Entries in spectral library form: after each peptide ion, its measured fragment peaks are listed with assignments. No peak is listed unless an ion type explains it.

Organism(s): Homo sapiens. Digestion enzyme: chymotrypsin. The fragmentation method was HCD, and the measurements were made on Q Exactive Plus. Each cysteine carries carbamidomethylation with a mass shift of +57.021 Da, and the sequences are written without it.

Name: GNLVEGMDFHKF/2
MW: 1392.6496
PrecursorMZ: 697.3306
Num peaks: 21
110.071 19 Imm-H
120.081 16 Imm-F
155.045 11 b2-NH3
166.086 11 y1
172.071 100 b2
185.164 13 int. LV-CO
213.159 8 int. LV
257.160 25 a3
266.161 20 int. HK
285.156 93 b3
294.181 17 y2
356.229 6 a4
384.224 10 b4
413.229 8 y3-H2O
431.239 24 y3
578.308 12 y4
693.336 7 y5
881.394 35 y7
992.425 19 y8-H2O
1010.438 47 y8
1109.506 24 y9
Conf.: very high

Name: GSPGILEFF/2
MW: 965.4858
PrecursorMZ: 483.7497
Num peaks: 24
102.055 3 Imm-E
117.066 5 a2
120.081 100 Imm-F
145.060 4 b2
155.081 12 int. PG
166.086 52 y1
215.139 3 int. LE-CO
227.175 2 int. IL
243.133 8 int. LE
249.123 4 int. EF-CO
268.165 19 int. PGI
277.118 2 int. EF
281.124 2 b4-H2O
299.134 5 b4
313.154 19 y2
381.249 5 int. PGIL
384.224 2 a5
390.202 3 int. LEF
394.207 3 b5-H2O
412.217 4 b5
510.291 11 int. PGILE
525.300 2 b6
654.346 2 b7
657.357 3 int. PGILEF
Conf.: very high

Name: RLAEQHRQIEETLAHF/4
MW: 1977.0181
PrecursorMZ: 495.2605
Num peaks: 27
102.055 17 Imm-E
110.071 100 Imm-H
120.081 36 Imm-F
166.086 16 y1
209.103 14 int. AH
303.144 39 y2
340.520 19 b8+++
341.227 10 b3
374.181 19 y3
378.215 9 b9+++
421.229 29 b10+++
446.248 12 b7++
464.244 16 b11+++
470.271 21 b4
487.261 11 y4
491.006 9 precursor-NH3++++
497.926 12 b12+++
510.278 24 b8++
566.819 14 b9++
588.312 14 y5
598.329 8 b5
631.341 22 b10++
695.862 18 b11++
717.357 9 y6
737.380 17 b12-H2O++
746.384 18 b12++
802.925 9 b13++
Conf.: very high

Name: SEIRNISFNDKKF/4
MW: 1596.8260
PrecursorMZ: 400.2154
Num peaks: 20
120.081 100 Imm-F
166.086 19 y1
173.128 5 int. IS-CO
189.087 38 a2
201.124 5 int. IS
217.082 13 b2
244.129 6 int. DK
294.182 11 y2
384.237 13 int. IRN
422.275 8 y3
443.227 7 y7++
461.257 18 y11+++
486.267 8 b4
497.320 10 int. IRNI
513.274 5 int. EIRN
537.304 7 y4
600.308 8 b5
634.324 7 y5-NH3
651.346 14 y5
798.416 7 y6
Conf.: very high